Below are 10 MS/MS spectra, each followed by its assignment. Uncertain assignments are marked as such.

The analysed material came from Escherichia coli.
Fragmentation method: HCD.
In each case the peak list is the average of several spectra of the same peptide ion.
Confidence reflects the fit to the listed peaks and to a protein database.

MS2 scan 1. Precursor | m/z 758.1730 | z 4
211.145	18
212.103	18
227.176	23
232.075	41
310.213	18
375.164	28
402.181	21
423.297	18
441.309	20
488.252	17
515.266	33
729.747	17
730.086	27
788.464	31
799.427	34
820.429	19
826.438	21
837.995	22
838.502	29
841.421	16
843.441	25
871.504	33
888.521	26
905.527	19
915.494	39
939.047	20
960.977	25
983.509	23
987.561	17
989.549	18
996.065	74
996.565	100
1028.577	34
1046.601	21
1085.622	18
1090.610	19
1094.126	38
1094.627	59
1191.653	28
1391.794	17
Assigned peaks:
| m/z | ion |
|---|---|
| 232.08 | b2 |
| 402.18 | b4 |
| 515.27 | b5 |
| 729.75 | y21³⁺ |
| 730.09 | y21³⁺ iso1 |
| 788.46 | y15²⁺ |
| 838.00 | y16²⁺ |
| 838.50 | y16²⁺ iso1 |
| 843.44 | b8 |
| 888.52 | y17²⁺ |
| 939.05 | y18²⁺ |
| 987.56 | y19-NH3²⁺ |
| 996.07 | y19²⁺ |
| 996.57 | y19²⁺ iso1 |
| 1085.62 | y21-NH3²⁺ |
| 1094.13 | y21²⁺ |
| 1094.63 | y21²⁺ iso1 |
| 1391.79 | y13 |
Candidates:
#1 AC[+57.0215]IGIITNPVNTTVAIAAEVLKKAGVYDK - probable, 90%
Monoisotopic mass: 3028.6631 Da; Intensity explained: 55%; Cleavages seen: 10 of 28

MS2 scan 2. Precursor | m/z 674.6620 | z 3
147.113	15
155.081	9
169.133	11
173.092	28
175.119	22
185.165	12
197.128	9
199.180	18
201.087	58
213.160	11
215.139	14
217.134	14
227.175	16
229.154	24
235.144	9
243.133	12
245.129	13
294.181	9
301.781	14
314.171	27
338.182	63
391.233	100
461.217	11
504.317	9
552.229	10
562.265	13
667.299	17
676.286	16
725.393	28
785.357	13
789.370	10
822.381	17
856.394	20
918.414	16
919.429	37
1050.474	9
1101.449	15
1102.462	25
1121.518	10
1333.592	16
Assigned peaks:
| m/z | ion |
|---|---|
| 173.09 | a2 |
| 175.12 | y1 |
| 201.09 | b2 |
| 314.17 | b3 |
| 338.18 | y2 |
| 667.30 | y12²⁺ |
| 785.36 | y6 |
| 856.39 | y7 |
| 1050.47 | y9 |
| 1121.52 | y10 |
| 1333.59 | y12 |
Candidates:
#1 AEIIVYPDAGHAFNADYR - secure, 99%
Monoisotopic mass: 2020.9643 Da; Intensity explained: 35%; Cleavages seen: 9 of 17

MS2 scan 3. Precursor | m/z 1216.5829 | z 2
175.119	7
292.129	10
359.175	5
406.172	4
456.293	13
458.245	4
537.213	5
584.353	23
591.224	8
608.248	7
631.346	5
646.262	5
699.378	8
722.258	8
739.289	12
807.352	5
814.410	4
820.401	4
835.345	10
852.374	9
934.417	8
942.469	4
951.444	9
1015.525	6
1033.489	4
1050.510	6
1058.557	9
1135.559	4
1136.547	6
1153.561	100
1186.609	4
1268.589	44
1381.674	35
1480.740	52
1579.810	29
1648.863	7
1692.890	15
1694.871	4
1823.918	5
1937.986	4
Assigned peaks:
| m/z | ion |
|---|---|
| 175.12 | y1 |
| 292.13 | internal YQ |
| 456.29 | y4 |
| 584.35 | y5 |
| 591.22 | b5-H2O |
| 699.38 | y6 |
| 722.26 | b6-H2O |
| 814.41 | y7 |
| 835.35 | b7-H2O |
| 934.42 | b8-H2O |
| 942.47 | y8 |
| 1033.49 | b9-H2O |
| 1135.56 | y10-H2O |
| 1136.55 | y10-H2O iso1 |
| 1153.56 | y10 |
| 1268.59 | y11 |
| 1381.67 | y12 |
| 1480.74 | y13 |
| 1579.81 | y14 |
| 1692.89 | y15 |
Candidates:
#1 AMYQN[+0.9840]MLVVIDPNQDDQPALR - secure, 98%
Monoisotopic mass: 2431.1512 Da; Intensity explained: 77%; Cleavages seen: 12 of 20

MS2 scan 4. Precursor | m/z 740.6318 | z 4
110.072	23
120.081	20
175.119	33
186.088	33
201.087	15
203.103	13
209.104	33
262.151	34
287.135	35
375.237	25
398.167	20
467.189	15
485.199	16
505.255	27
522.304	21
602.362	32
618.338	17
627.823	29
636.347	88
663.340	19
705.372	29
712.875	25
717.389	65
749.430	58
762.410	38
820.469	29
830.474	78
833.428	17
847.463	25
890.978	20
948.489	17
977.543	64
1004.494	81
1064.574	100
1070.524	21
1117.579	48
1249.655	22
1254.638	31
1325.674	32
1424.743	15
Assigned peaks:
| m/z | ion |
|---|---|
| 110.07 | imm. H |
| 175.12 | y1 |
| 201.09 | internal AE |
| 209.10 | b2 |
| 505.26 | y4 |
| 522.30 | b5 |
| 618.34 | y5 |
| 627.82 | y12²⁺ |
| 636.35 | b6 |
| 663.34 | y13²⁺ |
| 705.37 | y6 |
| 712.88 | y14²⁺ |
| 749.43 | b7 |
| 762.41 | y15²⁺ |
| 820.47 | b8 |
| 833.43 | y8 |
| 847.46 | y17²⁺ |
| 890.98 | y18²⁺ |
| 948.49 | y19²⁺ |
| 1004.49 | y10 |
| 1070.52 | y21²⁺ |
| 1117.58 | y11 |
| 1254.64 | y12 |
| 1325.67 | y13 |
| 1424.74 | y14 |
Candidates:
#1 AHSLLNLAEDDSGLVVAHLGNGASIC[+57.0215]AVR - secure, 99%
Monoisotopic mass: 2958.4982 Da; Intensity explained: 58%; Cleavages seen: 19 of 28

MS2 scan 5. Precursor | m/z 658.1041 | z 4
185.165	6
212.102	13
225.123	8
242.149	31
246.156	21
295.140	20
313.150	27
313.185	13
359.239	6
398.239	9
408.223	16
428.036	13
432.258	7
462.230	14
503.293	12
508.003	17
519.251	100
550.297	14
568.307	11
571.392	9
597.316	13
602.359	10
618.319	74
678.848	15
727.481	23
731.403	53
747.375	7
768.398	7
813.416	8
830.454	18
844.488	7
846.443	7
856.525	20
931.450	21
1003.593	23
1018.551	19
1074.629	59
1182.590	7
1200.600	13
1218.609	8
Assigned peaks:
| m/z | ion |
|---|---|
| 212.10 | internal PN |
| 246.16 | y2 |
| 295.14 | internal PNT-H2O |
| 313.15 | internal PNT |
| 462.23 | y4 |
| 519.25 | y5 |
| 550.30 | b6-H2O |
| 568.31 | b6 |
| 618.32 | y6 |
| 731.40 | y7 |
| 844.49 | y8 |
| 1018.55 | y10 |
Candidates:
#1 AAPNTIPTAAKAGGNYLSSLLVGSEAR - probable, 90%
Monoisotopic mass: 2628.3871 Da; Intensity explained: 48%; Cleavages seen: 8 of 26

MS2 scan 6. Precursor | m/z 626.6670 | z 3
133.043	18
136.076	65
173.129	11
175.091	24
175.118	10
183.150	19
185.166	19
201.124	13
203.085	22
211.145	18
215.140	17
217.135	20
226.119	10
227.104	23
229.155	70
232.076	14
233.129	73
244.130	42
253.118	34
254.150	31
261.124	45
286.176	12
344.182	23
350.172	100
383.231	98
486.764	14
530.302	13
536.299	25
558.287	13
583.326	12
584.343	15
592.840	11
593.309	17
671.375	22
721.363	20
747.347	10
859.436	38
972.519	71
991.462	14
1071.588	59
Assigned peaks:
| m/z | ion |
|---|---|
| 133.04 | imm. C(cam) |
| 136.08 | imm. Y |
| 175.09 | a2 |
| 183.15 | internal LP-CO |
| 203.09 | b2 |
| 211.15 | internal LP |
| 232.08 | internal AC[+57.0215] |
| 233.13 | internal PY-CO |
| 253.12 | y2 |
| 261.12 | internal PY |
| 350.17 | y3 |
| 486.76 | b10²⁺ |
| 536.30 | b11²⁺ |
| 592.84 | b12²⁺ |
| 859.44 | b9 |
| 972.52 | b10 |
| 1071.59 | b11 |
Candidates:
#1 AMVSKGDLGLVIAC[+57.0215]LPYA - probable, 90%
Monoisotopic mass: 1876.9791 Da; Intensity explained: 55%; Cleavages seen: 7 of 17

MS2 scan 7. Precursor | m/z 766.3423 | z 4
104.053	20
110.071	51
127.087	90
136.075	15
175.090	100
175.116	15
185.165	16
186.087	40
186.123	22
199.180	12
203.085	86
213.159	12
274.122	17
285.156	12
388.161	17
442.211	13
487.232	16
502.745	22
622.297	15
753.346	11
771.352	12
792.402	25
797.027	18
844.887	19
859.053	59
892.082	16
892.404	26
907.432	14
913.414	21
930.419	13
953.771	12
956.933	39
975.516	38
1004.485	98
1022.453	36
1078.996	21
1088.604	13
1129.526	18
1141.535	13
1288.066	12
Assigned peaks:
| m/z | ion |
|---|---|
| 104.05 | imm. M |
| 110.07 | imm. H |
| 175.09 | a2 |
| 175.12 | y1 |
| 203.09 | b2 |
| 274.12 | b3 |
| 502.75 | y10²⁺ |
| 622.30 | y6 |
| 753.35 | y21³⁺ |
| 771.35 | y15²⁺ |
| 792.40 | y8 |
| 797.03 | y22³⁺ |
| 844.89 | y16²⁺ |
| 859.05 | y24³⁺ |
| 892.08 | y25³⁺ |
| 892.40 | y25³⁺ iso1 |
| 907.43 | y9 |
| 913.41 | y17²⁺ |
| 930.42 | y26³⁺ |
| 956.93 | y18²⁺ |
| 1004.49 | y10 |
| 1022.45 | y19²⁺ |
| 1079.00 | y20²⁺ |
| 1129.53 | y21²⁺ |
| 1141.54 | y11 |
| 1288.07 | y24²⁺ |
Candidates:
#1 AMAN[+0.9840]VGEMTLMSHFAEAEHPDGISSAMAR - secure, 99%
Monoisotopic mass: 3061.3402 Da; Intensity explained: 71%; Cleavages seen: 18 of 28

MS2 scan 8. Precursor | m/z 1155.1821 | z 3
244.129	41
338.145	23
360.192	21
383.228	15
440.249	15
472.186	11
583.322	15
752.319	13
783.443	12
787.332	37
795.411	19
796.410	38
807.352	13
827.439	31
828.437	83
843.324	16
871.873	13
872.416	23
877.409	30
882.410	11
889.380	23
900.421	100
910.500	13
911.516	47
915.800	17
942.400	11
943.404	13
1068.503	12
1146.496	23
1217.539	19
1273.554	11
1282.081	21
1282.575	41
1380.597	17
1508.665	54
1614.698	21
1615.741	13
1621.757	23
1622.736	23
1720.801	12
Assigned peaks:
| m/z | ion |
|---|---|
| 244.13 | y2-H2O |
| 338.15 | b3 |
| 360.19 | internal SSGK |
| 472.19 | internal PAGMD |
| 787.33 | b8 |
| 807.35 | b17²⁺ |
| 871.87 | b18²⁺ |
| 872.42 | a9 |
| 882.41 | b9-H2O |
| 900.42 | b9 |
| 943.40 | y9-H2O |
| 1068.50 | b11 |
| 1273.55 | y25-H2O²⁺ |
| 1282.58 | y25²⁺ |
| 1622.74 | y15 |
Candidates:
#1 AHEGSTGFIPAGMDGNAEVIGAYAWAHEMSSGKD - uncertain, 60%

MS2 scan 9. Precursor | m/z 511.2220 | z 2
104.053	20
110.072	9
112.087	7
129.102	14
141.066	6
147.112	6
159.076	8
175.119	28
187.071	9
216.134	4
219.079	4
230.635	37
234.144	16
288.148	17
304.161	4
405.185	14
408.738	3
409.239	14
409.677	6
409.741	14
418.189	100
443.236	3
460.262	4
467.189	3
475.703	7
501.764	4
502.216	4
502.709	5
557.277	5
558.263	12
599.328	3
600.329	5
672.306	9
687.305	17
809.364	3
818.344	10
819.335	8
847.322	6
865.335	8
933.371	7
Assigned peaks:
| m/z | ion |
|---|---|
| 104.05 | imm. M |
| 112.09 | imm. R-NH3 |
| 159.08 | a2 |
| 175.12 | y1 |
| 187.07 | b2 |
| 288.15 | y4²⁺ |
| 304.16 | y2 |
| 409.68 | y6-NH3²⁺ |
| 418.19 | y6²⁺ |
| 443.24 | y3-NH3 |
| 460.26 | y3 |
| 467.19 | y7-NH3²⁺ |
| 475.70 | y7²⁺ |
| 502.22 | p-H2O²⁺ |
| 502.71 | p-NH3²⁺ |
| 557.28 | y4-H2O |
| 558.26 | y4-NH3 |
| 687.31 | y5-NH3 |
| 818.34 | y6-NH3 |
| 819.34 | a7 |
| 847.32 | b7 |
| 933.37 | y7-NH3 |
Candidates:
#1 ADMEDRER - secure, 99%
Monoisotopic mass: 1020.4295 Da; Intensity explained: 62%; Cleavages seen: 6 of 7

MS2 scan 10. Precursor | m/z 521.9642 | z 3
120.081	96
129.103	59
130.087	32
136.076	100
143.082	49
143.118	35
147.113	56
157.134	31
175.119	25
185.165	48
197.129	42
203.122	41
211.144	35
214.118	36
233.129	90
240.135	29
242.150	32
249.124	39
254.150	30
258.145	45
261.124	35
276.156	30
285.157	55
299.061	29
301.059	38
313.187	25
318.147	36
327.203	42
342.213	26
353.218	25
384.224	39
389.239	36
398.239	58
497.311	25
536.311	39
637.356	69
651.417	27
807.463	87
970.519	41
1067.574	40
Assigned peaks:
| m/z | ion |
|---|---|
| 120.08 | imm. F |
| 129.10 | y1-H2O |
| 130.09 | y1-NH3 |
| 136.08 | imm. Y |
| 143.08 | b2 |
| 147.11 | y1 |
| 197.13 | internal VP |
| 233.13 | internal PY-CO |
| 242.15 | internal AAV |
| 249.12 | internal TF |
| 258.15 | y2-H2O |
| 261.12 | internal PY |
| 276.16 | y2 |
| 318.15 | internal PYG |
| 327.20 | b4 |
| 389.24 | y3 |
| 398.24 | b5 |
| 497.31 | b6 |
| 536.31 | y4 |
| 637.36 | y5 |
| 807.46 | y7 |
| 970.52 | y8 |
| 1067.57 | y9 |
Candidates:
#1 AAIAAVPYGITFIEK - secure, 99%
Monoisotopic mass: 1562.8708 Da; Intensity explained: 67%; Cleavages seen: 11 of 14